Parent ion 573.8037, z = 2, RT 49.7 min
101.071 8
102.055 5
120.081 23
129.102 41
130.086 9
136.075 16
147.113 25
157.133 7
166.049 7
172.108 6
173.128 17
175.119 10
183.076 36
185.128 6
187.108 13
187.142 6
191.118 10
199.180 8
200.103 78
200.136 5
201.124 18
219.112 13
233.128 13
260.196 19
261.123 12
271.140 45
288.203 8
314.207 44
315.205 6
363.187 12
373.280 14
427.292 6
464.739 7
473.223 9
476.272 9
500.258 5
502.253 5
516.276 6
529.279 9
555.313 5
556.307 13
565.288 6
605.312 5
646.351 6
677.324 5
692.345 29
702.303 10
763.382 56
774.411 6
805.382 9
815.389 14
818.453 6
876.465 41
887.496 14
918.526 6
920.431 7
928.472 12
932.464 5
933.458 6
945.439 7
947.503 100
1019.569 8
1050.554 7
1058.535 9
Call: AQALASELTDK
Probability: 0.99
Formula: C48H83N13O19 | Share of listed intensity explained: 55% | Bonds covered: 8 of 10 | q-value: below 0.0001 | Order taken from the database: A1-Q2, T9-D10
Marked peaks: 101.071: immonium Q, 102.055: immonium E, 129.102: y1-H2O, 130.086: y1-NH3, 147.113: y1, 157.133: AL-CO internal, 172.108: a2, 183.076: b2-NH3, 185.128: AL internal, 200.103: b2, 271.140: b3, 363.187: y3, 476.272: y4, 529.279: y10-H2O 2+, 565.288: parent-NH3 2+, 605.312: y5, 692.345: y6, 763.382: y7, 876.465: y8, 947.503: y9, 1058.535: y10-NH3

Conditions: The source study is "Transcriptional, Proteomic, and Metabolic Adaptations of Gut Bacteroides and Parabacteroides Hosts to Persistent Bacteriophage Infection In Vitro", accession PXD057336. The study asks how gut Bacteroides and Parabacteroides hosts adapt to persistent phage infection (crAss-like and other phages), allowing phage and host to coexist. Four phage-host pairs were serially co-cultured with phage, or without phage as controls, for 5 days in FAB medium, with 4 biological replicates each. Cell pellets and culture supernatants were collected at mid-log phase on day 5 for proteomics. Digested with trypsin. Instrument and fragmentation method: Orbitrap Exploris 480, HCD.